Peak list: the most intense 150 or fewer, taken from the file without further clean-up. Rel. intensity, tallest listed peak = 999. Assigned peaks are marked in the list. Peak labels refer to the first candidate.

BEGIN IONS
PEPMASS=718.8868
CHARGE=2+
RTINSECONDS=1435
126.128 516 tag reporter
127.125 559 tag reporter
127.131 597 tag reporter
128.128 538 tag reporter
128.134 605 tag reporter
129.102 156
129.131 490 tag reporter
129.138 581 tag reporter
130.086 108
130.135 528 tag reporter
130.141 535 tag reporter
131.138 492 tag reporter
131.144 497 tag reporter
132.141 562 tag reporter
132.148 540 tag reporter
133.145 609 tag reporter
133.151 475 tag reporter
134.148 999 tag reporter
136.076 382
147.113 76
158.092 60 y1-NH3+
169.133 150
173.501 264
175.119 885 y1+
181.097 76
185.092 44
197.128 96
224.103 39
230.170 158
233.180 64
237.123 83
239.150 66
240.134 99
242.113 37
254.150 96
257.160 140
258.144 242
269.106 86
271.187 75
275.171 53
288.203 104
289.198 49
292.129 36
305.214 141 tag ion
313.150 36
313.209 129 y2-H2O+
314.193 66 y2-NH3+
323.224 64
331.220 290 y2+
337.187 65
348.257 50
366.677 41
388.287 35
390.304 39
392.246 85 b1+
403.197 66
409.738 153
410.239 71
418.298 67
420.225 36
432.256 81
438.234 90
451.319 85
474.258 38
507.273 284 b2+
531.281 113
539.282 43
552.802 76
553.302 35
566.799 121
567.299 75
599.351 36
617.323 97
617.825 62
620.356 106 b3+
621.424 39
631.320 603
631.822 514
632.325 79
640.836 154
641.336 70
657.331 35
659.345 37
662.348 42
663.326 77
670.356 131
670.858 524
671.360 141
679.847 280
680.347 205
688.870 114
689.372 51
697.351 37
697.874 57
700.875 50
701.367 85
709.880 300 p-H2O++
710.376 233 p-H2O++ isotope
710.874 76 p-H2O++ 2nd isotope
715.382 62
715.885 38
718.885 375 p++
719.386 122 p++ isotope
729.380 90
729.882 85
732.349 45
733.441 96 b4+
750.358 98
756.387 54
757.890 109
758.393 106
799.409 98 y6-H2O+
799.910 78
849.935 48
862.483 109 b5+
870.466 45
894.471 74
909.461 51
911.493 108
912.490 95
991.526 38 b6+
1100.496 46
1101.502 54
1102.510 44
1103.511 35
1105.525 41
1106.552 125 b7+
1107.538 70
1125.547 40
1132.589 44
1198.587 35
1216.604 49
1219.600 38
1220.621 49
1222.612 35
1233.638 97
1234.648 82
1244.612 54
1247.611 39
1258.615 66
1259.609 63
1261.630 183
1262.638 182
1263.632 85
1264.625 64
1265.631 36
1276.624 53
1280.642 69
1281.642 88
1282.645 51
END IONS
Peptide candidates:
- (+304.21)-SDLLEEDRR (prob. 99%)
Elemental formula: C53[13C]7H102N16[15N]2O22
Calculated monoisotopic mass: 1435.7592 Da
Matched intensity: 54%
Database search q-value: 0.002
Species: Rattus norvegicus
Precursor neutral mass: 1435.759 Da
Stretches of unproven order: none

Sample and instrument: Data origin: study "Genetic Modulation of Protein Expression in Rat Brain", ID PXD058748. In terms of species, the sample is from Rattus norvegicus. Conditions of this sample: material: whole brain. Proteolysis: trypsin. The fragmentation method was HCD, and the measurements were made on Orbitrap Fusion.